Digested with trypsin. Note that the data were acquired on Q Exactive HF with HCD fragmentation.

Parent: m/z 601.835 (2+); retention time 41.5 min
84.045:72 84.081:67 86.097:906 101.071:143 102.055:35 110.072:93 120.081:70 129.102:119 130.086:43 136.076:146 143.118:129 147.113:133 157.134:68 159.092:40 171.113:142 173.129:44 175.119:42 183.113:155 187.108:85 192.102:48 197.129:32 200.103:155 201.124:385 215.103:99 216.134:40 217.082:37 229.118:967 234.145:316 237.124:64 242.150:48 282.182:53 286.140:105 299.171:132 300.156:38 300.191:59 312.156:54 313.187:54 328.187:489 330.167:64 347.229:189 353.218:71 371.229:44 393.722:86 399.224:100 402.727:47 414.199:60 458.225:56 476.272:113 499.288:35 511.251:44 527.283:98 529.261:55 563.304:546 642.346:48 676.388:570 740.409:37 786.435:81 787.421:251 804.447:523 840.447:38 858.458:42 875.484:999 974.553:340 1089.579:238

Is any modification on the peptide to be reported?
Negative.

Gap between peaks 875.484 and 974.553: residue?
The gap amounts to 99.069; the matching residue is valine (V) at residue mass 99.068.

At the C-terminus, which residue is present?
Lysine, symbol K.

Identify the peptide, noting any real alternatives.
LDVAQISEISK, probability 0.99

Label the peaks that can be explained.
imm E-H2O: 84.045
imm K-NH3: 84.081
imm L/I: 86.097
imm Q: 101.071
imm E: 102.055
y1-H2O: 129.102
y1-NH3: 130.086
int VA-CO: 143.118
y1: 147.113
int VA: 171.113
int DV-CO: 187.108
int AQ: 200.103
a2: 201.124
int DV: 215.103
y2-H2O: 216.134
int SE: 217.082
b2: 229.118
y2: 234.145
int QI: 242.150
int DVA: 286.140
int VAQ: 299.171
a3: 300.191
int ISE-H2O: 312.156
int AQI: 313.187
b3: 328.187
int ISE: 330.167
y3: 347.229
a4: 371.229
y7-H2O²⁺: 393.722
b4: 399.224
y7²⁺: 402.727
int DVAQ: 414.199
int QISE: 458.225
y4: 476.272
a5: 499.288
b5: 527.283
y5: 563.304
y6: 676.388
y7-H2O: 786.435
y7-NH3: 787.421
y7: 804.447
y8-NH3: 858.458
y8: 875.484
y9: 974.553
y10: 1089.579

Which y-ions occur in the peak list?
y1, y2, y3, y4, y5, y6, y7, y8, y9 and y10.

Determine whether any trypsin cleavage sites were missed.
None were missed.

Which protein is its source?
Electron transfer flavoprotein subunit alpha (fixB, Q0KDF9), residues 106 to 116.

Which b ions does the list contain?
b2, b3, b4 and b5.